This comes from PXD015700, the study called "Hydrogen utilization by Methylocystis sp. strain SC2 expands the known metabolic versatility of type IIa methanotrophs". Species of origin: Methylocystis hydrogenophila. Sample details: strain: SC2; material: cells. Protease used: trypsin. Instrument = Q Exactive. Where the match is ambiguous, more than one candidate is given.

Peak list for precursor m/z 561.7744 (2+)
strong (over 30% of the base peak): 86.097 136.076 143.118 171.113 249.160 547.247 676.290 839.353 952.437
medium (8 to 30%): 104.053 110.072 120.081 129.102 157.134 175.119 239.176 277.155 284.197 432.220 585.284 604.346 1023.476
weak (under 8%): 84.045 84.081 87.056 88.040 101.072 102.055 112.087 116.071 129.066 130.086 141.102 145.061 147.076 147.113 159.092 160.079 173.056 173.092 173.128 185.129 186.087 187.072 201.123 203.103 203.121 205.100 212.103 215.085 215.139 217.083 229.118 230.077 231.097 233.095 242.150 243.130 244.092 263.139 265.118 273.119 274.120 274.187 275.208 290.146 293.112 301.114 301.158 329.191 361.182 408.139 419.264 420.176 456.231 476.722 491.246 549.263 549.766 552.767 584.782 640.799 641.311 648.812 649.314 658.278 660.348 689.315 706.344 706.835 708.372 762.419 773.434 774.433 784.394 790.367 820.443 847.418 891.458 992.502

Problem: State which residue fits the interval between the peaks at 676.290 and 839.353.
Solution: They sit 163.063 apart, and that matches tyrosine (Y) (residue mass 163.063).

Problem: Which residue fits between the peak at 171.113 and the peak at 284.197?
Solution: Measured gap 113.084 versus residue mass 113.084: a match to leucine or isoleucine (L/I).

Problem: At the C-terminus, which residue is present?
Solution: R, arginine.

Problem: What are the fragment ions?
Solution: 86.10: immonium L/I, 839.35: y7, 171.11: b2, 676.29: y6, 952.44: y8, 143.12: a2, 249.16: int(LY-CO), 136.08: immonium Y, 547.25: y5, 175.12: y1, 432.22: y4, 284.20: b3, 1023.48: y9, 277.16: int(LY), 157.13: int(AL-CO), 658.28: y6-H2O, 361.18: y3, 187.07: int(DA), 84.05: immonium E-H2O, 293.11: int(YE), 185.13: int(AL), 420.18: y7 2+, 102.06: immonium E, 476.72: y8 2+, 88.04: immonium D, 265.12: int(YE-CO), 112.09: immonium R-NH3, 290.15: y2, 408.14: int(YED), 273.12: y2-NH3, 552.77: p-H2O 2+

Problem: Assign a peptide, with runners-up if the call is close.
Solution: VALYEDAADR
Est. probability: 99%
Runners-up: n/a

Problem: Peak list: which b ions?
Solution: b2 and b3.